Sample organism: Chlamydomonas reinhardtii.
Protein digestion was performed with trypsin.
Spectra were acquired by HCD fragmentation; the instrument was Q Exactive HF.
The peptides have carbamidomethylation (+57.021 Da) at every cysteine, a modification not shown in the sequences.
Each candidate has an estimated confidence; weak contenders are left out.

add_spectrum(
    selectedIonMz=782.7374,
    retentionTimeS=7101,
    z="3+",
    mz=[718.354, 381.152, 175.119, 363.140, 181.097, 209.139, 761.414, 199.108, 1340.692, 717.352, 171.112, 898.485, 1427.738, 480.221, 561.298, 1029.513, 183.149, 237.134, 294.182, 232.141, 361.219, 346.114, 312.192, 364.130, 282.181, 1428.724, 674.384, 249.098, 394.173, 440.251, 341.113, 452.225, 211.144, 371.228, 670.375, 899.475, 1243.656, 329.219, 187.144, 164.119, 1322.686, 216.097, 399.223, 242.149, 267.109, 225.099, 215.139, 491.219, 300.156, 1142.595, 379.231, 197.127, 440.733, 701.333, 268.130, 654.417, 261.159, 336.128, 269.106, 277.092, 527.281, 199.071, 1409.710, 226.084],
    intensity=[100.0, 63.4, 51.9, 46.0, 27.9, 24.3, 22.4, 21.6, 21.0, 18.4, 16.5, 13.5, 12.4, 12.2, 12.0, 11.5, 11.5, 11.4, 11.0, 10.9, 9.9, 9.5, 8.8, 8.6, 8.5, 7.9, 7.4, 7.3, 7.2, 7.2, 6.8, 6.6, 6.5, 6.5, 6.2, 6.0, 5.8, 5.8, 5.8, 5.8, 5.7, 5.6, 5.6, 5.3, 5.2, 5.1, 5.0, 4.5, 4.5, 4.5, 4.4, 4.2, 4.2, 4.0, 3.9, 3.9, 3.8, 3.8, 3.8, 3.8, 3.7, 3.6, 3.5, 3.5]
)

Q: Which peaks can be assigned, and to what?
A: internal LG (171.112); y1 (175.119); internal PT-H2O (181.097); internal TL-CO (187.144); internal VP (197.127); internal PT (199.108); internal HV-CO (209.139); internal TL (215.139); a2 (216.097); internal HS (225.099); b2-H2O (226.084); internal HV (237.134); internal LQ (242.149); internal EH-H2O (249.098); internal EH (267.109); internal MH (269.106); internal PTL-H2O (294.182); internal PTL (312.192); b3-H2O (363.140); b3-NH3 (364.130); b3 (381.152); internal SPTL (399.223); internal PTLQ (440.251); y8-H2O++ (440.733); a4 (452.225); b4 (480.221); internal PTLQS (527.281); y5 (561.298); y6 (674.384); y7 (761.414); y8 (898.485); y9 (1029.513); y10 (1142.595); y11 (1243.656); y12-H2O (1322.686); y12 (1340.692); y13-H2O (1409.710); y13 (1427.738)

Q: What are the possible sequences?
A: NEHVPTLQSPTLMHSLGTLDR - secure, 99%

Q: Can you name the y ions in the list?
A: y1, y5, y6, y7, y8, y9, y10, y11, y12 and y13.

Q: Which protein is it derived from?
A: Dynein, 78 kDa intermediate chain, flagellar outer arm (ODA9, Q39578), residues 245 to 265 (not unique: other genes encoding it, 1).

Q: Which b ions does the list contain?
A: b3 and b4.

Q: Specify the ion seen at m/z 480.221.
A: The peak at m/z 480.221 is assigned to b4, which represents the first 4 residues (NEHV), charge 1+.